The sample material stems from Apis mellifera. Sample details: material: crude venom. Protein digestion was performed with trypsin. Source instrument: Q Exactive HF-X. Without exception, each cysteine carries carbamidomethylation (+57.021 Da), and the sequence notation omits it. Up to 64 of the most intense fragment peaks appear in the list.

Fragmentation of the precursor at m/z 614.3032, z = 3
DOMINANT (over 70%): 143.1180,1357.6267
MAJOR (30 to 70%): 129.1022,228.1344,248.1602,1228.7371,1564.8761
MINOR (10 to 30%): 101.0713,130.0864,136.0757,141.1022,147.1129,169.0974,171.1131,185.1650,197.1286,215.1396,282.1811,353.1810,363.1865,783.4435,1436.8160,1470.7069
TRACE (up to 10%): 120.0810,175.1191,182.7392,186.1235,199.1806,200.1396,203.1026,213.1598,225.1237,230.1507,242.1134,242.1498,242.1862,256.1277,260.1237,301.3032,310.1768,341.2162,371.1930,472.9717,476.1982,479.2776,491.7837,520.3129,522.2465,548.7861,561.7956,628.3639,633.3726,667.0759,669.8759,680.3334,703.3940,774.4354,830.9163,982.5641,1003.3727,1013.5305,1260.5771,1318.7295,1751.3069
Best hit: ELQLPGCEVLCPLYK with a sodium ion in place of a proton (+21.982 Da) (unlocalised)
Probability correct: 0.90
Next best: -
Marked peaks: 1357.6267 (y11); 129.1022 (y1-H2O); 353.1810 (b3-H2O); 1470.7069 (y12); 147.1129 (y1); 215.1396 (a2); 136.0757 (immonium Y); 101.0713 (immonium Q); 130.0864 (y1-NH3); 520.3129 (y4); 225.1237 (b2-H2O); 310.1768 (y2); 1260.5771 (y10); 371.1930 (b3)